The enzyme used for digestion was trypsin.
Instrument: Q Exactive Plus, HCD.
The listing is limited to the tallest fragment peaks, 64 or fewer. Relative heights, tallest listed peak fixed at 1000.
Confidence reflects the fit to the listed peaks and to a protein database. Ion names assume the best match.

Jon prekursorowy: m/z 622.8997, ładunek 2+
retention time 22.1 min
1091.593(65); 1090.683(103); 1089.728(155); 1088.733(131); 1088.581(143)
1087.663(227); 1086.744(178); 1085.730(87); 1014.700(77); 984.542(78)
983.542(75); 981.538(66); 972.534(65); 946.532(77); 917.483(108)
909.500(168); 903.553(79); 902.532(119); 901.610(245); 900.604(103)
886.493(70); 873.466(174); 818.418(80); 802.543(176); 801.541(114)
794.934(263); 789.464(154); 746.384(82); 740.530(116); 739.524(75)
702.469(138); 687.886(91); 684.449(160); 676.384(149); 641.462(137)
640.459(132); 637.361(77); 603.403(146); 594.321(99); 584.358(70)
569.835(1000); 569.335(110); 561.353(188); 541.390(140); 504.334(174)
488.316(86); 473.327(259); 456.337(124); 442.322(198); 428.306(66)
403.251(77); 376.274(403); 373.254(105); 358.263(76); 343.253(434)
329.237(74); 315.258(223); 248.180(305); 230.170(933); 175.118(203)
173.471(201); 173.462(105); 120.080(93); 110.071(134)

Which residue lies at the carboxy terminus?
K, that is, lysine.

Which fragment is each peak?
{"230.170": "tag ion", "315.258": "a1", "343.253": "b1", "358.263": "y1-H2O", "376.274": "y1", "456.337": "b2", "561.353": "y3", "676.384": "y4", "684.449": "b4", "789.464": "y5"}

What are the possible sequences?
(tmt)-LLIDNAK(tmt)
Confidence in the match: confident
Runners-up: none close

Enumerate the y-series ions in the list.
y1, y3, y4 and y5.

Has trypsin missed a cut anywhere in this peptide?
Count: 0.

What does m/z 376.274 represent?
The peak at m/z 376.274 is y1: the last residue (K), charge 1+.

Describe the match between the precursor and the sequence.
By calculation the m/z is 622.9026, which means an error of -4.6 ppm.